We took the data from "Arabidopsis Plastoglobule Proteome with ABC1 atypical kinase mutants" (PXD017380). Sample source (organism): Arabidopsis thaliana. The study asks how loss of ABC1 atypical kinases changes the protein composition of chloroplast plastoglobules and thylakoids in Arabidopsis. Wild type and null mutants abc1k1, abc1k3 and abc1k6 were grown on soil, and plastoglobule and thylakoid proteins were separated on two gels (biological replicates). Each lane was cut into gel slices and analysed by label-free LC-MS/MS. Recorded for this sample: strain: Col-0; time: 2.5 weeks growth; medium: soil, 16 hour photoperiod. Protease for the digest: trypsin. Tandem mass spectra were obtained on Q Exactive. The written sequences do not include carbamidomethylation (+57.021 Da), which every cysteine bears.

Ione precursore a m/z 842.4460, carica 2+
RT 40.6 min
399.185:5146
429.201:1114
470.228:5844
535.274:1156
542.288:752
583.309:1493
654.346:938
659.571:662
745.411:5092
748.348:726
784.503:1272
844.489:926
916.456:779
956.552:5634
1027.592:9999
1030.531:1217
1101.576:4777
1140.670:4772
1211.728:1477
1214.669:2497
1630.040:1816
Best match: [Formyl]-EQLALAADVPLTAESK
Confidence: toss-up, 40%
Measured neutral mass: 1682.877 Da
What each peak is:
535.274,y5
745.411,y7
844.489,y8
1030.531,y10
1101.576,y11
1214.669,y12
399.185,b3
470.228,b4
583.309,b5
654.346,b6
542.288,y11-H2O++